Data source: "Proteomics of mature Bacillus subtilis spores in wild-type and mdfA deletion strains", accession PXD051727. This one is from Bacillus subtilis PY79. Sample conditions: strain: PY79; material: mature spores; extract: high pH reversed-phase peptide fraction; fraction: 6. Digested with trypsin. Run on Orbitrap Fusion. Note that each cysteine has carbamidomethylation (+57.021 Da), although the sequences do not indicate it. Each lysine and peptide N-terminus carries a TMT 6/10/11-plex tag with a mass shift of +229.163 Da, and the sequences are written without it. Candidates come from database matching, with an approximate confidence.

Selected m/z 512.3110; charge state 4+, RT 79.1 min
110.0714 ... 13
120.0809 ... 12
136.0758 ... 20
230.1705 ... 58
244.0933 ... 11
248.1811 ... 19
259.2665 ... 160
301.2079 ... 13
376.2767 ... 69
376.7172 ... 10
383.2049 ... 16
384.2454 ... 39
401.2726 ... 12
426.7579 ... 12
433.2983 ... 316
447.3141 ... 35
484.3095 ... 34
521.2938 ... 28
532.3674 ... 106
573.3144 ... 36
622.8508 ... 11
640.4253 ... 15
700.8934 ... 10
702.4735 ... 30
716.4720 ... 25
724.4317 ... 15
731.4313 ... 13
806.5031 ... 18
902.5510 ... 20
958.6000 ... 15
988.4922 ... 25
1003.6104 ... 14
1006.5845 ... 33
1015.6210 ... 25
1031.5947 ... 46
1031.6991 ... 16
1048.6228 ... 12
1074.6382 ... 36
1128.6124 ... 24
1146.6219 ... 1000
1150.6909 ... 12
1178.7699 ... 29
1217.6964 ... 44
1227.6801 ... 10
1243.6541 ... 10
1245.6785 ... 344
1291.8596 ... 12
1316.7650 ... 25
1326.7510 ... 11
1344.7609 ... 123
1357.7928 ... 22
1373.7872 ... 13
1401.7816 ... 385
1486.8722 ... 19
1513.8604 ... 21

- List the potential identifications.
  KEWEDVVGLVGK
Confidence: secure, 99%
Also possible: nothing close

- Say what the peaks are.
  376.28 [y1] | 433.30 [y2] | 532.37 [y3] | 702.47 [y5] | 401.27 [y6++] | 716.47 [b2] | 902.55 [b3] | 1031.59 [b4] | 1146.62 [b5] | 1344.76 [b7] | 1401.78 [b8] | 1128.61 [b5-H2O] | 1227.68 [b6-H2O] | 1326.75 [b7-H2O] | 1316.77 [a7] | 1373.79 [a8] | 230.17 [cleaved tag]

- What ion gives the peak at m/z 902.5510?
  m/z 902.5510: b3, the first 3 residues (KEW), charge 1+.